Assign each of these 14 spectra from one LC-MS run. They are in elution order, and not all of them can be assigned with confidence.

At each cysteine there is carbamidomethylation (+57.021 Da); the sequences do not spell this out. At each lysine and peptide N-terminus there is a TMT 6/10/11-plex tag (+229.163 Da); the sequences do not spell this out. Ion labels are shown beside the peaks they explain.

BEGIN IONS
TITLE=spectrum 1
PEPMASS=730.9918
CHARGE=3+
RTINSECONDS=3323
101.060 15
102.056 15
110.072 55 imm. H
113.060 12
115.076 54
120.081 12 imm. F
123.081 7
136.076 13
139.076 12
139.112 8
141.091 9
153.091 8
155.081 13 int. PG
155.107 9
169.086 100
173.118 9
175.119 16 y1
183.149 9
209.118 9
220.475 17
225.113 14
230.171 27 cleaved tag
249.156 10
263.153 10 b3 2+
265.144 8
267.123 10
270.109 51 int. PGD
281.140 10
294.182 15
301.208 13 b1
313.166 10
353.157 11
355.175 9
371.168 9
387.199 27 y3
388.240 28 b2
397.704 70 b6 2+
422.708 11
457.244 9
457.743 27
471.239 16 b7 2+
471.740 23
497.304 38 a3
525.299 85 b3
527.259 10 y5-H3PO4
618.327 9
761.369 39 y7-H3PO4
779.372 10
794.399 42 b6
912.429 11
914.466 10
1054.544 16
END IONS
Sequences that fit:
* ASHPGDFPLT(+79.97)PHAS(+79.97)PDR: secure, 99%
Modifications: phosphorylation on T10 and phosphorylation on S14
Theoretical neutral mass: 2189.9499 Da
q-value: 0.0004
Residues the ladder does not order: P4-D6, P8-S14, P15-D16

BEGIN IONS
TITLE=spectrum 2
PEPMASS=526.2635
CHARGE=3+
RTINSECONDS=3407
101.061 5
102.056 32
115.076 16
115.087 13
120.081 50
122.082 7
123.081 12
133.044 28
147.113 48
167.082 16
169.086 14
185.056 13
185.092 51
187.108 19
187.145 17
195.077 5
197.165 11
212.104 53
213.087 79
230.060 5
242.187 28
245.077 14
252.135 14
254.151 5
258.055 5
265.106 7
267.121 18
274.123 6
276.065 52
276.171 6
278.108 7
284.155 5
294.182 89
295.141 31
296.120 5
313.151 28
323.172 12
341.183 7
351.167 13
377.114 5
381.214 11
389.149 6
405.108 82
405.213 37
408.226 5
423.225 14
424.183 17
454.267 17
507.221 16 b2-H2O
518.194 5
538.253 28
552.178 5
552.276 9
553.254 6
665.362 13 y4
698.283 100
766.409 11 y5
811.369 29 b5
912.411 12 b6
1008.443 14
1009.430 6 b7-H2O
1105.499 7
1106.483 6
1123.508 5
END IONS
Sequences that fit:
* S(+79.97)QAQSTDSSK: outside chance, 30%
* SQAQS(+79.97)TDSSK: outside chance, 25%

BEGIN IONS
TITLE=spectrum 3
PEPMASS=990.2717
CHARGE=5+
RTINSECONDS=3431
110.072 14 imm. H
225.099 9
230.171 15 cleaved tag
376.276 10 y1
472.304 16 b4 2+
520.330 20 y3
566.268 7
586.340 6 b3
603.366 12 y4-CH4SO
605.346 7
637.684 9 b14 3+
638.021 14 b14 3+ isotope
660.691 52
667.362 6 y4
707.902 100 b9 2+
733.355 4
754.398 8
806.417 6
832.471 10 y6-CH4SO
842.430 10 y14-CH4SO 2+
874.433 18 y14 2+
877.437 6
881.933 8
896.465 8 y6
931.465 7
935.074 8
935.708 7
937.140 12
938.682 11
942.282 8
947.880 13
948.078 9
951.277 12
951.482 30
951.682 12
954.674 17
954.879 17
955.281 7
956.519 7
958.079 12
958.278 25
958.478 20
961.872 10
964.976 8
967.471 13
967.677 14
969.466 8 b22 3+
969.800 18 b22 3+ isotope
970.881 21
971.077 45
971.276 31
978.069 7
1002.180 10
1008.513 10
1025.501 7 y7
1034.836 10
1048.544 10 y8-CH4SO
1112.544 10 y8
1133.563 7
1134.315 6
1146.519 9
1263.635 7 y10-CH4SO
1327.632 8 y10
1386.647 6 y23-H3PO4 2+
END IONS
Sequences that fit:
* NIEKPTGTDPAGRDS(+79.97)PIQSCQDLT(+79.97)PVSHSQSETQM(+15.99)GSK: uncertain, 55%
* NIEKPTGTDPAGRDS(+79.97)PIQS(+79.97)CQDLTPVSHSQSETQM(+15.99)GSK: outside chance, 15%
* NIEKPTGTDPAGRDSPIQS(+79.97)CQDLT(+79.97)PVSHSQSETQM(+15.99)GSK: outside chance, 10%

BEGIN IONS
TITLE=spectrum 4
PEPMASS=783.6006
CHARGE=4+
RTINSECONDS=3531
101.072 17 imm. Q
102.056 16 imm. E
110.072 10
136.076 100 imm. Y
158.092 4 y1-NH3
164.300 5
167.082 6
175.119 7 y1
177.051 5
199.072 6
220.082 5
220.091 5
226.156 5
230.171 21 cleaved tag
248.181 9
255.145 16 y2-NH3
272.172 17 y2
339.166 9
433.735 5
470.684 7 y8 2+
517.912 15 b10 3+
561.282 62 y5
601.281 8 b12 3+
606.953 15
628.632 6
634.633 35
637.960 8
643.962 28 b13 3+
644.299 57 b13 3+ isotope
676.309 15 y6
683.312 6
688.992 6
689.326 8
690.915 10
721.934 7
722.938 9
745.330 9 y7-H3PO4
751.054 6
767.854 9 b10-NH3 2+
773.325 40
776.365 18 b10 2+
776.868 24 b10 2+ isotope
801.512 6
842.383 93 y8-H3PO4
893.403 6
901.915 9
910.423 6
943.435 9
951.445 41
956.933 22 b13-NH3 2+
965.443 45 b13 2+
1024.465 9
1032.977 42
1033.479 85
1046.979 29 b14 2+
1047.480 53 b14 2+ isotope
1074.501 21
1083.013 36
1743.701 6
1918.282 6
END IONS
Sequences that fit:
* RYEQSEEREDYSQYVPS(+79.97)DGTMPR: probable, 90%
Modifications: phosphorylation on S17
Theoretical neutral mass: 3130.3542 Da
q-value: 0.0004
Residues the ladder does not order: R1-D10, Y11-S12, P16-S17, G19-M21

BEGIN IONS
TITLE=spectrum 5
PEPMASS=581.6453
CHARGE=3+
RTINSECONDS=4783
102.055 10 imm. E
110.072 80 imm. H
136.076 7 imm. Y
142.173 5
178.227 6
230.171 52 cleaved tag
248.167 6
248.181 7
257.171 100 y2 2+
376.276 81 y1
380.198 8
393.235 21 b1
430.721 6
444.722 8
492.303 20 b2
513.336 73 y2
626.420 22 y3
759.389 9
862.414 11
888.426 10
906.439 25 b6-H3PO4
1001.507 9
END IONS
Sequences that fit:
* YVTS(+79.97)DELLHK: favoured, 65%
* YVT(+79.97)SDELLHK: outside chance, 30%

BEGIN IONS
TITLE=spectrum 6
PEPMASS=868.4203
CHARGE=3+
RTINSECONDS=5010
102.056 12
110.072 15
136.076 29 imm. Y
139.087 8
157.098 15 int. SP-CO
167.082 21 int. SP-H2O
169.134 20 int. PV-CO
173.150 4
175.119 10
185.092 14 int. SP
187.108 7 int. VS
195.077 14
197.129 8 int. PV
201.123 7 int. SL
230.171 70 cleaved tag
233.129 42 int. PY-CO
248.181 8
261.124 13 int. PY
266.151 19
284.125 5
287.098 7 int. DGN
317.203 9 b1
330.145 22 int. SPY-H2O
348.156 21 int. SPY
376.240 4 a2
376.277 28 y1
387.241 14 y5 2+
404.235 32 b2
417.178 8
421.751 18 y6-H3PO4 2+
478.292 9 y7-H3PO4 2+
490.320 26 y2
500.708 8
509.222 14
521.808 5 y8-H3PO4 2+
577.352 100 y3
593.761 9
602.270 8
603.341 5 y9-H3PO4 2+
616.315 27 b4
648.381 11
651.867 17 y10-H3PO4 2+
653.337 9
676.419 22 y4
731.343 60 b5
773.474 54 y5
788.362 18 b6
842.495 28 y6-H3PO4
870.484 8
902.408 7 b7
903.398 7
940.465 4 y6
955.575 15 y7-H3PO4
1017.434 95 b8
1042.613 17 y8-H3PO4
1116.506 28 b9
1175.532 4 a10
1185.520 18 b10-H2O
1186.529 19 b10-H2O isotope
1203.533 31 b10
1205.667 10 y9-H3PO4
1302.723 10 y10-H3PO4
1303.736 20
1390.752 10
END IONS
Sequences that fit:
* SSPDDGNDVSPYSLS(+79.97)PVSNK: secure, 99%
Modifications: phosphorylation on S15
Theoretical neutral mass: 2602.2206 Da
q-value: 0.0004
Residues the ladder does not order: P3-D4, P11-L14

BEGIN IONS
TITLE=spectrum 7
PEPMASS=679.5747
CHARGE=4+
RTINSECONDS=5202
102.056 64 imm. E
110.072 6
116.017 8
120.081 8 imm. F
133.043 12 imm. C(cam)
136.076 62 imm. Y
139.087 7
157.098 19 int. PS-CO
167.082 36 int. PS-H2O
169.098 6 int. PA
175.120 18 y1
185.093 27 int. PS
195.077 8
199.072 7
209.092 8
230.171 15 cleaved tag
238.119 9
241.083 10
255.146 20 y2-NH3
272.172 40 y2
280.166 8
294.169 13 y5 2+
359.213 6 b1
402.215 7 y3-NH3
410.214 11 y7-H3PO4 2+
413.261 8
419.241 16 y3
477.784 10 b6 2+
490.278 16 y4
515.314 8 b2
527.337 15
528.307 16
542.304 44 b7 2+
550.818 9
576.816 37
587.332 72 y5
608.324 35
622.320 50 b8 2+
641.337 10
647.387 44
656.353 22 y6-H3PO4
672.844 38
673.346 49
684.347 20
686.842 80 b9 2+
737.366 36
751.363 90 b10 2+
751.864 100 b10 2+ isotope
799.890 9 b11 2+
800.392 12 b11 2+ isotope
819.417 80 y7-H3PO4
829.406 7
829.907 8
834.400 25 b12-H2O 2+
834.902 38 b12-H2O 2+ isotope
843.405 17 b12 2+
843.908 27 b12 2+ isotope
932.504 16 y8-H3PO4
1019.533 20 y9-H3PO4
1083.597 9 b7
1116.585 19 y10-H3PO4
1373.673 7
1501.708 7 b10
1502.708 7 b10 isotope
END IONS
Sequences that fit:
* ERPQLTECEEPSIYS(+79.97)PAFPR: secure, 99%
Modifications: phosphorylation on S15
Theoretical neutral mass: 2714.2614 Da
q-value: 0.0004
Residues the ladder does not order: P3-T6, I13-S15

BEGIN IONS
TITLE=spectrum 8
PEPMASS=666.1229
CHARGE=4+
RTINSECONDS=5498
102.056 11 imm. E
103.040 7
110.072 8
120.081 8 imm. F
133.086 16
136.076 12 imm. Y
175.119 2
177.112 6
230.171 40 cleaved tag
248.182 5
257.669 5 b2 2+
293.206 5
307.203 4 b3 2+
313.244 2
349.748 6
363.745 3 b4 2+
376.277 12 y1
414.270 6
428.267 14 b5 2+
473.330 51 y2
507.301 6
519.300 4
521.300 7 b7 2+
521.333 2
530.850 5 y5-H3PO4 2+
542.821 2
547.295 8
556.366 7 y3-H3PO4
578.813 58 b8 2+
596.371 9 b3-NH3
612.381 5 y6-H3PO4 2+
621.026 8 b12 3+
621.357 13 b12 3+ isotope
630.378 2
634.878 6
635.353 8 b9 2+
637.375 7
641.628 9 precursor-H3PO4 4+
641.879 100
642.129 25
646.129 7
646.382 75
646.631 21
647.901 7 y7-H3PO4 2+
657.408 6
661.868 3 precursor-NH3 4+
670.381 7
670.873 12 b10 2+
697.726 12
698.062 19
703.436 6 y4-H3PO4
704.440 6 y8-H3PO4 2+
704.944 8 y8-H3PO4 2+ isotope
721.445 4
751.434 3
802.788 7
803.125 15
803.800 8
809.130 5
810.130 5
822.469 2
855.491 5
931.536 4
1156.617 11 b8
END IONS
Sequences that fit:
* RQVLEGEDIAYKFT(+79.97)PK: secure, 99%
Modifications: phosphorylation on T14
Theoretical neutral mass: 2660.4547 Da
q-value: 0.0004
Residues the ladder does not order: R1-Q2, G6-E7, Y11-K12, F13-T14

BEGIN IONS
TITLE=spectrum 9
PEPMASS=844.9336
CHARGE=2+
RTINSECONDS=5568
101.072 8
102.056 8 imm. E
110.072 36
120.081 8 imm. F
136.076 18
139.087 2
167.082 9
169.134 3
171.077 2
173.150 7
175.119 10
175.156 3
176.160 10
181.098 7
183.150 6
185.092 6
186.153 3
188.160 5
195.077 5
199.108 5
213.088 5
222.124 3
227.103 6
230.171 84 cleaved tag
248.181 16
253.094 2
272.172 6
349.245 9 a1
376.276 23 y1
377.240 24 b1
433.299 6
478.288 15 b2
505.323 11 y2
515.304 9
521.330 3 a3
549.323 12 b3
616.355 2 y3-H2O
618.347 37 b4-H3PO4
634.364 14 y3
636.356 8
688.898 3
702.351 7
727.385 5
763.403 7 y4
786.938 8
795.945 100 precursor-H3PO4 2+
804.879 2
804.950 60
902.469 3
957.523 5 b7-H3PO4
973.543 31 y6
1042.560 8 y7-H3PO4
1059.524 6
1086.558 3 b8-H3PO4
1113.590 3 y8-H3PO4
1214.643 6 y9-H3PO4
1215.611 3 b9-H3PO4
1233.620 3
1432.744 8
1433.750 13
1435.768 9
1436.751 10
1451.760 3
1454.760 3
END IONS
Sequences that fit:
* FTAS(+79.97)PLEEEK: secure, 99%
Modifications: phosphorylation on S4
Theoretical neutral mass: 1687.8476 Da
Residues the ladder does not order: P5-L6

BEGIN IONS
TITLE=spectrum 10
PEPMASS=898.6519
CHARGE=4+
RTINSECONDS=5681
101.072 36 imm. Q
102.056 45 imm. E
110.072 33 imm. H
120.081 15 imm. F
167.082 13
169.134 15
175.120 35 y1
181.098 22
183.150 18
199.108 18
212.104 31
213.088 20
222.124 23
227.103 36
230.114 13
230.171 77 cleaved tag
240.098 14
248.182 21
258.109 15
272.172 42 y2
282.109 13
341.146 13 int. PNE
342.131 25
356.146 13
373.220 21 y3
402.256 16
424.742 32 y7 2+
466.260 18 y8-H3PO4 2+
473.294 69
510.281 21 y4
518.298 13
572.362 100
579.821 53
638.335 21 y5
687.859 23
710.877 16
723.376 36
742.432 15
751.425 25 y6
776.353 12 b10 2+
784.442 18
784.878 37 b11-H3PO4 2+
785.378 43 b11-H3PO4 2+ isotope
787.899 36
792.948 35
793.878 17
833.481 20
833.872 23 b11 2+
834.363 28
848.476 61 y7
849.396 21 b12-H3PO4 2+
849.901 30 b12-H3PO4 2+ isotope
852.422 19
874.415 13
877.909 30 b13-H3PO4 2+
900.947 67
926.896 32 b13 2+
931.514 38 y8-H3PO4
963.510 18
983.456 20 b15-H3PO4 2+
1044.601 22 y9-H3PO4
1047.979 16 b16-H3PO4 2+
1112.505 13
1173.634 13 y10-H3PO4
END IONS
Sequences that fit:
* YS(+79.97)EERESTFLDEGPNEQEIT(+79.97)PLQHTPR: favoured, 70%
* YSEERES(+79.97)TFLDEGPNEQEIT(+79.97)PLQHTPR: outside chance, 15%
* YSEEREST(+79.97)FLDEGPNEQEIT(+79.97)PLQHTPR: outside chance, 15%

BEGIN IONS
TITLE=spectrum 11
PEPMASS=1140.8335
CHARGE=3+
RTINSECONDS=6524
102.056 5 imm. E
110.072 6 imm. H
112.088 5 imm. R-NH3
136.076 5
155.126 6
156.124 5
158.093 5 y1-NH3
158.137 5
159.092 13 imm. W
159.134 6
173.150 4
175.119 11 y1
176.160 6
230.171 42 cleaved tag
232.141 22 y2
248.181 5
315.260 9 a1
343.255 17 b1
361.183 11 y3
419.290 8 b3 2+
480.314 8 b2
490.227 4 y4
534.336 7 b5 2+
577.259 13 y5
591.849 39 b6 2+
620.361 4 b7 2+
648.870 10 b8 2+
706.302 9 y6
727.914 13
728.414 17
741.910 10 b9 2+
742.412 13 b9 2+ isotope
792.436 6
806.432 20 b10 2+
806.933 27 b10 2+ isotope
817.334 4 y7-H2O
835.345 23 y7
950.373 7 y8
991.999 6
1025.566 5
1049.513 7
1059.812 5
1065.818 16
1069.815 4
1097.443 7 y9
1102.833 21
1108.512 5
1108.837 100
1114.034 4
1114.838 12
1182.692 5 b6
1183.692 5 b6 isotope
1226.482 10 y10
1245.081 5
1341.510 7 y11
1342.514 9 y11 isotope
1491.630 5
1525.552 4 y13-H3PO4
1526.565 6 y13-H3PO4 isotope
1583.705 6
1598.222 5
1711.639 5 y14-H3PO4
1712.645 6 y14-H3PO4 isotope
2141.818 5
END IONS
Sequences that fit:
* LHKTEDGGWEWS(+79.97)DDEFDEESEEGR: secure, 99%
Modifications: phosphorylation on S12
Theoretical neutral mass: 3419.4509 Da
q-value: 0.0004
Residues the ladder does not order: T4-E5, W11-D13

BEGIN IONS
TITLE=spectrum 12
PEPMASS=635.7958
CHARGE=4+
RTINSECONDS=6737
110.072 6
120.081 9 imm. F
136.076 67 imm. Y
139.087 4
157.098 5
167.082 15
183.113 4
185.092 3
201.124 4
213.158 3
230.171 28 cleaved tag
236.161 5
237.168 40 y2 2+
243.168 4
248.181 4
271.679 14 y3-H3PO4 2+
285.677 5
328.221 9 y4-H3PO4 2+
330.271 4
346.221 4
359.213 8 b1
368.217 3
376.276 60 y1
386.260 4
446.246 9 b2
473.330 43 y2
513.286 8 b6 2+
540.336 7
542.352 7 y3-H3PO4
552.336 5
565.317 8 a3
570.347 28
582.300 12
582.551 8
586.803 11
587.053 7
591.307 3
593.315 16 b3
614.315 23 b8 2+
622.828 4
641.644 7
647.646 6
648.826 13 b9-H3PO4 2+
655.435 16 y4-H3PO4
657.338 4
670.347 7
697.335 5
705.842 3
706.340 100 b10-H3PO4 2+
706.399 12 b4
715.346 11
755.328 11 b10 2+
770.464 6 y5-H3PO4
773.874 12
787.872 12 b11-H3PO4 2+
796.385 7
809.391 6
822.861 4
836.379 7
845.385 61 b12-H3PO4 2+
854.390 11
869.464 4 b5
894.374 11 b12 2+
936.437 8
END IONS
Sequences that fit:
* ESFLYRSDS(+79.97)DYDLS(+79.97)PK: probable, 95%
Modifications: phosphorylation on S9 and phosphorylation on S14
Theoretical neutral mass: 2539.1327 Da
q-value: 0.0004
Residues the ladder does not order: S7-D8, S9-D10, Y11-D12, L13-S14

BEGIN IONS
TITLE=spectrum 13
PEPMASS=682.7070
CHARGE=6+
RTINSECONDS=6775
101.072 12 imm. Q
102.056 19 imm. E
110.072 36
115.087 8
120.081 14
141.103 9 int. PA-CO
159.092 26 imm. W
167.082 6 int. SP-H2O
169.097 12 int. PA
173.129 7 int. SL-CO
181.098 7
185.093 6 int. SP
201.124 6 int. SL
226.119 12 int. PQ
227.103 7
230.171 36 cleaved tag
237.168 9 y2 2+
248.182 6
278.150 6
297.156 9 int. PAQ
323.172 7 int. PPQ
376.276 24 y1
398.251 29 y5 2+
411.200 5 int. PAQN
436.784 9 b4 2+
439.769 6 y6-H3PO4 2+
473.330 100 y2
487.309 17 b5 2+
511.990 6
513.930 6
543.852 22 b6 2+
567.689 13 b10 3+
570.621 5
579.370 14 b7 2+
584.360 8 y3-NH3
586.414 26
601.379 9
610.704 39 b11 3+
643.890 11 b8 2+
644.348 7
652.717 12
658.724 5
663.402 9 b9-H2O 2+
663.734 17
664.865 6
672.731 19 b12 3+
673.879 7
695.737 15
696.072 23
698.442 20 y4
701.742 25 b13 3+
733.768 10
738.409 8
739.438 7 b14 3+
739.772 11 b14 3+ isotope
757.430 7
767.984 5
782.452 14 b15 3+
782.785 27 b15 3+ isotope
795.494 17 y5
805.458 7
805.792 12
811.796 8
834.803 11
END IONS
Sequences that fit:
* DKVATLAEGKEWSLESSPAQNWT(+79.97)PPQPK: favoured, 65%
* DKVATLAEGKEWSLESS(+79.97)PAQNWTPPQPK: outside chance, 20%
* DKVATLAEGKEWSLES(+79.97)SPAQNWTPPQPK: outside chance, 5%
* DKVATLAEGKEWS(+79.97)LESSPAQNWTPPQPK: outside chance, 5%

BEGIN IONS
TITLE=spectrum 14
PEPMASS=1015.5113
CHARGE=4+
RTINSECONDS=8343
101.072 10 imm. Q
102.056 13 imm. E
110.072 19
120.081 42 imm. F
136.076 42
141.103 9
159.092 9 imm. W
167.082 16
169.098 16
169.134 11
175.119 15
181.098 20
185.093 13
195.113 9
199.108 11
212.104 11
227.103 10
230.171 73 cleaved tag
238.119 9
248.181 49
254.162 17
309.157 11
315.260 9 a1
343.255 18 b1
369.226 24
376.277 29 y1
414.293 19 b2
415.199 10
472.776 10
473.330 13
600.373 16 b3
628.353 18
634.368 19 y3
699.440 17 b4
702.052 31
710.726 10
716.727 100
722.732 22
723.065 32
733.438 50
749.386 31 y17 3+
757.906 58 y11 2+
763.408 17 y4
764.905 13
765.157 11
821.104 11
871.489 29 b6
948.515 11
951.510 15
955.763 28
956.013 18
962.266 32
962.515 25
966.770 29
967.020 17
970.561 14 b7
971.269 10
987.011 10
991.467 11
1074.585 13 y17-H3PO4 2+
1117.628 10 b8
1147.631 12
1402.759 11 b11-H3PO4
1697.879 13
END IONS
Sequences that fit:
* LAWVGDVFTTT(+79.97)PTDPRPLTS(+79.97)PLRQAADEEEK: uncertain, 50%
* LAWVGDVFTT(+79.97)TPTDPRPLTS(+79.97)PLRQAADEEEK: outside chance, 15%
* LAWVGDVFT(+79.97)TTPTDPRPLTS(+79.97)PLRQAADEEEK: outside chance, 10%
* LAWVGDVFTTTPT(+79.97)DPRPLTS(+79.97)PLRQAADEEEK: outside chance, 5%

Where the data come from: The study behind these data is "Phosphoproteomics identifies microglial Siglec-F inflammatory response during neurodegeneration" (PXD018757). Material from Mus musculus was analysed. Sample conditions: method: TMT labelled, phosphopeptide enrichment, LC-MS/MS. Enzyme: trypsin. For these spectra the fragmentation method was HCD.